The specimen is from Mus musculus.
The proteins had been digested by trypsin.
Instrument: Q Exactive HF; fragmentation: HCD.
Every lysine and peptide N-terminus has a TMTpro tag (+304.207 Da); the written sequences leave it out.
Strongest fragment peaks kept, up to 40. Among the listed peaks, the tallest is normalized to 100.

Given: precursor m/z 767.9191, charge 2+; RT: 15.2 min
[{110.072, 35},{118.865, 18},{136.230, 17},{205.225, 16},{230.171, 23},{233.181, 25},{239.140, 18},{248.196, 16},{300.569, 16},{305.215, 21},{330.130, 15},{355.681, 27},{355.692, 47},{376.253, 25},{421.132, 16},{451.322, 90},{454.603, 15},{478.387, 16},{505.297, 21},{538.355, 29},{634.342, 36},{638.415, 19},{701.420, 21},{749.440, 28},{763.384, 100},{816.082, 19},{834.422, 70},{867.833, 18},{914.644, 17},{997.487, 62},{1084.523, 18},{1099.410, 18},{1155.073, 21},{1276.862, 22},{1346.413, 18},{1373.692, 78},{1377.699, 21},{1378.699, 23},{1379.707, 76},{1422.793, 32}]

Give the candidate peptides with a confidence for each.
{"AEEEAYSK": 0.99}

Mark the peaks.
mz,ion
305.215,whole tag
330.130,internal EEA
376.253,b1
451.322,y1
505.297,b2
538.355,y2
634.342,b3
701.420,y3
763.384,b4
834.422,b5
997.487,b6
1084.523,b7

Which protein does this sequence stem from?
Inositol 1,4,5-triphosphate receptor associated 1 (Irag1, Q9WUX5), residues 765 to 772.

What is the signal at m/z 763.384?
You are looking at b4 at m/z 763.384, which corresponds to the first 4 residues (AEEE), charge 1+.

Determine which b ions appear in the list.
b1, b2, b3, b4, b5, b6 and b7.

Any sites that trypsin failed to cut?
The peptide contains none.